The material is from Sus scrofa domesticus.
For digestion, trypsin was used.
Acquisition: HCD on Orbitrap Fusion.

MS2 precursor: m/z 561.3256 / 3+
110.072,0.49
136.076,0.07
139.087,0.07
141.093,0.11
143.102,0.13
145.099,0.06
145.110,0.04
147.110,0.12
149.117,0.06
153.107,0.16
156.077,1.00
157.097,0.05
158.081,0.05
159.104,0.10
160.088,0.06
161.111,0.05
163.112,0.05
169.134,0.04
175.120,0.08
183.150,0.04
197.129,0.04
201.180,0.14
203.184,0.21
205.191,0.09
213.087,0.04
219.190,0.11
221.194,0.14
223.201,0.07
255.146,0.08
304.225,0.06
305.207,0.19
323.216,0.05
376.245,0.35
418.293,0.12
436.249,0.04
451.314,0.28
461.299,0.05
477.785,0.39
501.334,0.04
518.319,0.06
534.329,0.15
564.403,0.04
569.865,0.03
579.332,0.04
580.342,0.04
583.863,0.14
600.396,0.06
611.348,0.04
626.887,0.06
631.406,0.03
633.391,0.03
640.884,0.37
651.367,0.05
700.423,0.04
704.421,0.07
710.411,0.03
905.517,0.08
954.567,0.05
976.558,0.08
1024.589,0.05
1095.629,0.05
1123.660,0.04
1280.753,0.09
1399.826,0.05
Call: (itraq8)-APIRPDIVNFVH (0.99)
PTMs: an iTRAQ 8-plex tag on the N-terminus | Formula: C71[13C]7H124N21[15N]O19 | Calculated monoisotopic mass: 1680.9618 Da | Error: -4.1 ppm | Matched intensity: 45% | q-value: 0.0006 | Organism: Sus scrofa | Neutral mass: 1680.955 Da | Peptide ends: one end was not made by the enzyme | Order not fixed by the main ion series: P2-D6
Fragment assignments: y1+ 156.077, imm(H) 110.072, b6++ 477.785, b9++ 640.884, b1+ 376.245, b7++ 534.329, b8++ 583.863, b9+ 1280.753, y2+ 255.146, b6+ 954.567, y11+++ 436.249, internal PD 213.087